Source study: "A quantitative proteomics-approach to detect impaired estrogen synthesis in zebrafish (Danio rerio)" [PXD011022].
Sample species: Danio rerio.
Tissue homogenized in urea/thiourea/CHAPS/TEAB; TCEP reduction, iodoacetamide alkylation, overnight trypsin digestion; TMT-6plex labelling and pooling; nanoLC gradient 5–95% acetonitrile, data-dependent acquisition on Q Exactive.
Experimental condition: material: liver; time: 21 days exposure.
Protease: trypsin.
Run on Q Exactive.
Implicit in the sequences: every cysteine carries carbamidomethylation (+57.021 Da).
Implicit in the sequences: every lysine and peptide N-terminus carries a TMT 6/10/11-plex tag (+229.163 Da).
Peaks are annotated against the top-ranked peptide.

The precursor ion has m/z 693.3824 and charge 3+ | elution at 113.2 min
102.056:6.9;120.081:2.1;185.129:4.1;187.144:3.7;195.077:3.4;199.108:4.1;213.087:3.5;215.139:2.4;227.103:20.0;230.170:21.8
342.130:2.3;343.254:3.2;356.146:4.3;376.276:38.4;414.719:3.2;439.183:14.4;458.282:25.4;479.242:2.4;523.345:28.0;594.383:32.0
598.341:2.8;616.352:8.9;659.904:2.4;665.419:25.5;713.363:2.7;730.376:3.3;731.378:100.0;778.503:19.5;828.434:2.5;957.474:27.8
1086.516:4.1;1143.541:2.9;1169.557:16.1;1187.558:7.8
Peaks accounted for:
  376.276 y1
  523.345 y2
  594.383 y3
  665.419 y4
  778.503 y5
  343.254 b1
  458.282 b2
  616.352 b4
  731.378 b5
  828.434 b6
  957.474 b7
  1086.516 b8
  1187.558 b9
  598.341 b4-18
  713.363 b5-18
  1169.557 b9-18
  185.129 internal LA
  187.144 internal TI-28
  199.108 internal PE-28
  213.087 internal DP
  215.139 internal TI
  227.103 internal PE
  342.130 internal DPE
  356.146 internal PEE
  102.056 immonium E
  120.081 immonium F
  230.170 tag ion
Rank 1: LN(+0.98)GTDPEETILAAFK
Posterior probability: 99%
Modifications: deamidation on N2; Formula: C88[13C]8H154N18[15N]2O30; Precursor error: -4.6 ppm; Protein: Myosin light chain 2 Mlc2a (myl7, Q801M3); Protein positions: 94-108; Species: Danio rerio; Neutral mass: 2077.125 Da